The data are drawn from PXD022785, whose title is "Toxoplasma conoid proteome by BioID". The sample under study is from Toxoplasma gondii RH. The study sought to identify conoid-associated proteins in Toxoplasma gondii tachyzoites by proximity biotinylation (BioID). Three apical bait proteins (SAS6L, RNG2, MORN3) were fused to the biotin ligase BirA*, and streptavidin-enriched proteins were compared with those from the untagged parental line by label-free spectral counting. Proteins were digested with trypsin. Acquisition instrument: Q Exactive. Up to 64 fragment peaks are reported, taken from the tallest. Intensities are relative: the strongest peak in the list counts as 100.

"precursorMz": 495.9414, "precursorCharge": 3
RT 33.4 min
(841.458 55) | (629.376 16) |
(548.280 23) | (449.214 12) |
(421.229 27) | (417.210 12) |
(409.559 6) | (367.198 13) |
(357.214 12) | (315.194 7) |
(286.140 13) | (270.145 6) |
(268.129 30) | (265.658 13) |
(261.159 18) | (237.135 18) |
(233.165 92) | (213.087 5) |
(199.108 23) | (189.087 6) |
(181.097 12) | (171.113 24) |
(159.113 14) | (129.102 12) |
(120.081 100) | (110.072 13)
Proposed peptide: FIPTSVPDVHVFK, 90%
Formula: C72H108N16O18; Intensity explained: 89%; Backbone bonds with an ion: 4 of 12; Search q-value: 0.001; Protein: Acetyl-coA carboxylase (BN1205_071180, V4YZX5); Species: Toxoplasma gondii
Labelled peaks:
immonium F 120.081
a2 233.165
y7 841.458
internal-PTS-H2O 268.129
y7 2+ 421.229
internal-PT-CO 171.113
internal-PT 199.108
internal-PDVHV 548.280
internal-VH 237.135
b2 261.159
y5 629.376
internal-PTS 286.140
immonium H 110.072
y4 2+ 265.658
y1-H2O 129.102
internal-PT-H2O 181.097
internal-PDVH 449.214
y5 2+ 315.194
internal-TS 189.087
internal-PD 213.087